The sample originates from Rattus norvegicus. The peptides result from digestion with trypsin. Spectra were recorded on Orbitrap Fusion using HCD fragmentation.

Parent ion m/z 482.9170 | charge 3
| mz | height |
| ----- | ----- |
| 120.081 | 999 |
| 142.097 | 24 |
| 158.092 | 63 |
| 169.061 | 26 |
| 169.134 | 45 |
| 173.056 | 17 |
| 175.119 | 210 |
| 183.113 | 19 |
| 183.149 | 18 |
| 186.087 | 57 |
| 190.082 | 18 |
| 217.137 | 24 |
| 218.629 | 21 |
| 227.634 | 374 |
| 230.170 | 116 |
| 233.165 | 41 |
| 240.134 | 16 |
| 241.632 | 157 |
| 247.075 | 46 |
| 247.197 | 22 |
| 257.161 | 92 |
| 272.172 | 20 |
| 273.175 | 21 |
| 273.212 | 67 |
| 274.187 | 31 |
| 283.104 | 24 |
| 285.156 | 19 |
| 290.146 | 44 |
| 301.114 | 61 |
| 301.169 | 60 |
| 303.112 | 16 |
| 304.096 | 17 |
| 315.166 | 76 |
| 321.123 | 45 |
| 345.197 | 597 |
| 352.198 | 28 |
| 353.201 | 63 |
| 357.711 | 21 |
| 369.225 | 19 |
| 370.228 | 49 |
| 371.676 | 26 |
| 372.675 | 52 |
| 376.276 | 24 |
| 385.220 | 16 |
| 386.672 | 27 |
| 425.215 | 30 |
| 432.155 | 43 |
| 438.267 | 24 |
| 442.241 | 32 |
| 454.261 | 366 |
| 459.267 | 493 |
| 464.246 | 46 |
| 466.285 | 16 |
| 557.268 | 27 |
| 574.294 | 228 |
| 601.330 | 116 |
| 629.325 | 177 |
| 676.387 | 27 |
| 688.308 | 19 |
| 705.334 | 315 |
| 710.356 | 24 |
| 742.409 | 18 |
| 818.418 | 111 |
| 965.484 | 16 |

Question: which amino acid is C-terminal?
Arginine, symbol R.

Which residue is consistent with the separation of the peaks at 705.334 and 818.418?
The observed gap, 113.084, agrees with the residue mass of leucine or isoleucine (L/I), 113.084.

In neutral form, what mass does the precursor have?
It is 1445.729 Da, since (m/z − 1.00728) × 3 gives that value.

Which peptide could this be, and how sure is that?
[TMT6plex]-DHFLMDGQVR 99%

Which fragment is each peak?
120.081 is F immonium | 158.092 is y1-NH3 | 173.056 is DG internal | 175.119 is y1 | 186.087 is GQ internal | 230.170 is intact tag | 241.632 is b2^2 | 247.075 is MD internal | 257.161 is y2-NH3 | 274.187 is y2 | 285.156 is GQV internal | 301.114 is DGQ internal | 304.096 is MDG internal | 315.166 is b3^2 | 345.197 is b1 | 385.220 is y3-NH3 | 432.155 is MDGQ internal | 442.241 is y4-NH3 | 454.261 is a2 | 459.267 is y4 | 464.246 is b2-H2O | 557.268 is y5-NH3 | 574.294 is y5 | 601.330 is a3 | 629.325 is b3 | 688.308 is y6-NH3 | 705.334 is y6 | 742.409 is b4 | 818.418 is y7 | 965.484 is y8

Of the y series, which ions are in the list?
y1, y2, y4, y5, y6, y7 and y8.

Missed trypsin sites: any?
No missed cleavages.

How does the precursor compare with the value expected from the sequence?
The deviation from the calculated m/z of 482.9169 is +0.2 ppm.

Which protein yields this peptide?
Semaphorin 4B (Sema4b, F1LSV0), residues 543 to 552.